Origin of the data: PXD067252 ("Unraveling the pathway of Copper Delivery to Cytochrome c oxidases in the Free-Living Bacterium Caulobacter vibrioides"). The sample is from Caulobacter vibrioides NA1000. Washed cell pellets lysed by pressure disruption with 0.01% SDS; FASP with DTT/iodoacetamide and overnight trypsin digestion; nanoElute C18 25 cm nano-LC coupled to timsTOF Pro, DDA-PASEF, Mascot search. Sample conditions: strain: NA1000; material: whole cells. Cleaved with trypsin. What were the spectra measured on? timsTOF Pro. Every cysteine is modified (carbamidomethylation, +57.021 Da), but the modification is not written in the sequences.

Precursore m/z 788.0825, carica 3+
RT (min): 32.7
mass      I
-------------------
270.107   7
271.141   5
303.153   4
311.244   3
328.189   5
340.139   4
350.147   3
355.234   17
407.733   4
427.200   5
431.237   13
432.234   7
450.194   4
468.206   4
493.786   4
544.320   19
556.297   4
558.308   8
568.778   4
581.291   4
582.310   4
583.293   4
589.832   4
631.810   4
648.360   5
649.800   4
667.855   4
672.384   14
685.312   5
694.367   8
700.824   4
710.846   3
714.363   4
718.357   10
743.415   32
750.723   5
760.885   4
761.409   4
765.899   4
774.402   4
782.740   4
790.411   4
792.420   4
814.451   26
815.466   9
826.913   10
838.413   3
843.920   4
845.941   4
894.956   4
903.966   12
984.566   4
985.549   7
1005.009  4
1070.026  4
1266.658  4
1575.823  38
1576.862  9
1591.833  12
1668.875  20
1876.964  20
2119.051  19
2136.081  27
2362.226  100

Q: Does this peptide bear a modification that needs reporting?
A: No, none.

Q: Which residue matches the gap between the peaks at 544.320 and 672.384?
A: The distance between the peaks is 128.064, which fits the residue mass of glutamine (Q), 128.059.

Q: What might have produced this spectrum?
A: LIQMAHPDKGGTEGLAAQLNAAR
Posterior probability: 0.99

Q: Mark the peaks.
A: 271.141 int(AAQ), 350.147 int(HPD), 355.234 b3, 407.733 y8++, 431.237 y4, 468.206 int(QMAH), 544.320 y5, 672.384 y6, 694.367 b6, 718.357 b14++, 743.415 y7, 765.899 b15-H2O++, 774.402 b7-NH3, 814.451 y8, 845.941 b17++, 894.956 y18-NH3++, 984.566 y10, 1668.875 y17, 1876.964 y19, 2119.051 y21-NH3, 2136.081 y21, 2362.226 prec

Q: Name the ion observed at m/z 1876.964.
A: At m/z 1876.964 the ion is y19, which denotes the last 19 residues (AHPDKGGTEGLAAQLNAAR), charge 1+.

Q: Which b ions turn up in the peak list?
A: b3, b6, b14 and b17.

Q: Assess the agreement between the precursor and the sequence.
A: theoretical_mz=788.0814; error=+1.4 ppm.

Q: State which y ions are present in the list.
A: y4, y5, y6, y7, y8, y10, y17, y19 and y21.